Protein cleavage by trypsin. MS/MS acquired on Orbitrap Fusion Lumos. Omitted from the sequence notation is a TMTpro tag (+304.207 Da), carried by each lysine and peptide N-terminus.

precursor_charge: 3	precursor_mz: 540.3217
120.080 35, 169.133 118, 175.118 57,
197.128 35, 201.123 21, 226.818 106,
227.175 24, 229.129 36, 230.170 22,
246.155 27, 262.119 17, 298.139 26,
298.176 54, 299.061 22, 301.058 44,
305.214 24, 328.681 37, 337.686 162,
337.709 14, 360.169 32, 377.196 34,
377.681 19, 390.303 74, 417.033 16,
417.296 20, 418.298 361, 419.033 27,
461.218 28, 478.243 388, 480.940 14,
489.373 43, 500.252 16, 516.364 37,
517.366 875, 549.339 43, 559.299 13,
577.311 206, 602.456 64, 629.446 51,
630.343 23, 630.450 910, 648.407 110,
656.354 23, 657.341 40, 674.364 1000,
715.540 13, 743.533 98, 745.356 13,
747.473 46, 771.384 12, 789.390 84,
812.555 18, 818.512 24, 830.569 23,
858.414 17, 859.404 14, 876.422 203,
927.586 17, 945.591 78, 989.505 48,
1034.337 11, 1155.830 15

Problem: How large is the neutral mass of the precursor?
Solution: Taking the proton mass 1.00728 off the m/z and then multiplying by 3 gives 1617.943 Da.

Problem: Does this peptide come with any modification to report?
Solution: Modifications to report: none.

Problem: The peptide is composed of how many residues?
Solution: The peptide is 12 residues long.

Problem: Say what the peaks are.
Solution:
m/z 169.13: int. PV-CO
m/z 175.12: y1
m/z 197.13: int. PV
m/z 201.12: int. LS
m/z 227.18: int. LL
m/z 229.13: y2-NH3
m/z 246.16: y2
m/z 298.18: int. PVT
m/z 305.21: intact tag
m/z 328.68: y6-H2O^2
m/z 337.69: y6^2
m/z 360.17: y3-NH3
m/z 377.20: y3
m/z 390.30: a1
m/z 418.30: b1
m/z 461.22: y4-NH3
m/z 478.24: y4
m/z 489.37: a2
m/z 500.25: int. PVTMA
m/z 517.37: b2
m/z 559.30: y5-H2O
m/z 577.31: y5
m/z 602.46: a3
m/z 630.45: b3
m/z 656.35: y6-H2O
m/z 657.34: y6-NH3
m/z 674.36: y6
m/z 715.54: a4
m/z 743.53: b4
m/z 771.38: y7-H2O
m/z 789.39: y7
m/z 812.56: b5-H2O
m/z 830.57: b5
m/z 858.41: y8-H2O
m/z 859.40: y8-NH3
m/z 876.42: y8
m/z 927.59: b6-H2O
m/z 945.59: b6
m/z 989.51: y9

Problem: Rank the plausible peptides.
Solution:
- LVLLSDPVTMAR, very strong

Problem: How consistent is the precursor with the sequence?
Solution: Calculated m/z 540.3222 implies an error of -1.0 ppm.